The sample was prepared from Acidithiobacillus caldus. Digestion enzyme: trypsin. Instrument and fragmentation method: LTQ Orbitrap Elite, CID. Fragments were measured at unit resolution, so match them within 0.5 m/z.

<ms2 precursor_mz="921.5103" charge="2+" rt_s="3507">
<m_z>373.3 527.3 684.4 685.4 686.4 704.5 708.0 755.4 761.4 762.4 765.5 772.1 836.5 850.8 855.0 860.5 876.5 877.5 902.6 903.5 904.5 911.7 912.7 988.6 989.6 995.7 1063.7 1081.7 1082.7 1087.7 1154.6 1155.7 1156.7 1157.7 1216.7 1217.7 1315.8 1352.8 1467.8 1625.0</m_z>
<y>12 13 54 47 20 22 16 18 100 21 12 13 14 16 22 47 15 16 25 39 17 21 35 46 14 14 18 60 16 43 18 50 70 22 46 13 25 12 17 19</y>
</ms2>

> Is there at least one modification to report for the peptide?
No, none to report.

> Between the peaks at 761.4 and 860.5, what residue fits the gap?
The gap is 99.1, which matches valine (V), residue mass 99.1.

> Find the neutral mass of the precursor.
First m/z − 1.00728, then × 2: 1841.006 Da.

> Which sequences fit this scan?
AAGLDVVEVKVPMSIDAK (prob. 99%)

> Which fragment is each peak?
  761.4 y7
  860.5 y8
  988.6 y9
  1087.7 y10
  1216.7 y11
  1315.8 y12
  708.0 y13^2+
  765.5 y14^2+
  850.8 y16^2+
  527.3 b6
  755.4 b8
  1081.7 b11
  1625.0 b16
  836.5 b9-H2O
  1063.7 b11-H2O
  912.7 p-H2O^2+
  762.4 y7 iso1
  989.6 y9 iso1
  1082.7 b11 iso1
  1217.7 y11 iso1

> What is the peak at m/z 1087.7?
m/z 1087.7 is identified as y10, representing the last 10 residues (VKVPMSIDAK), charge 1+.

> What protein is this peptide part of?
Pyruvate dehydrogenase (BAE27_12445, A0A1E7YKI3), residues 907 to 924.

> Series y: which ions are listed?
y7, y8, y9, y10, y11, y12, y13, y14 and y16.

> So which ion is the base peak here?
The peak at m/z 761.4 is the ion y7, which here means the last 7 residues (PMSIDAK), charge 1+.